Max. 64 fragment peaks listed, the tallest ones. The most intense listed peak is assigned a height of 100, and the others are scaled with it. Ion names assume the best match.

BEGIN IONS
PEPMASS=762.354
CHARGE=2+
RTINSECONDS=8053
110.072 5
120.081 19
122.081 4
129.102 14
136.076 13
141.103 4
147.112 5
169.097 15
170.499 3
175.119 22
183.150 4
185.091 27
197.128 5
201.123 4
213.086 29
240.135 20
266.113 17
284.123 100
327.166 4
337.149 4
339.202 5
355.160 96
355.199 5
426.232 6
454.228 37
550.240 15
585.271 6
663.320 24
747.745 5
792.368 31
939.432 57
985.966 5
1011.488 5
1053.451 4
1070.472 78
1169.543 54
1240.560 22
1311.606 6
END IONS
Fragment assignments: 175.119 -> y1 +R | 550.240 -> y4 +NSC[Propionamide] | 663.320 -> y5 +I | 792.368 -> y6 +E | 939.432 -> y7 +F | 1070.472 -> y8 +M | 1169.543 -> y9 +V | 1240.560 -> y10 +A | 1311.606 -> y11 +A | 213.086 -> b2 +DP | 284.123 -> b3 +A | 355.160 -> b4 +A | 454.228 -> b5 +V | 585.271 -> b6 +M | 1053.451 -> y8-NH3 | 266.113 -> b3-H2O | 337.149 -> b4-H2O | 185.091 -> a2 | 327.166 -> a4 | 426.232 -> a5 | 141.103 -> int. PA-CO | 169.097 -> int. PA | 240.135 -> int. PAA | 339.202 -> int. PAAV | 120.081 -> immonium F
Hits: {"DPAAVMFEINSC[Propionamide]R": 0.70}

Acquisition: Shipboard incubation experiments with natural coastal Antarctic phytoplankton communities tested whether zinc, iron and vitamin B12 limit growth. Seawater was amended with iron, zinc, B12, combinations, or the iron chelator desferrioxamine B, and the biomass was analysed by metaproteomics to detect zinc and iron stress proteins. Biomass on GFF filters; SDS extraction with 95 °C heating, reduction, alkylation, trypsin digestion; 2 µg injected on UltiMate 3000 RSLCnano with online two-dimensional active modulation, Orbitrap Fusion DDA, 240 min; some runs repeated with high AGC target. Sample conditions: organism: marine phytoplankton community (marine metagenome); material: seawater particulate biomass on GFF filter; setting: coastal Antarctic surface ocean, shipboard incubation; treatment: iron + zinc. Proteins were proteolysed with trypsin. Acquired on Orbitrap Fusion.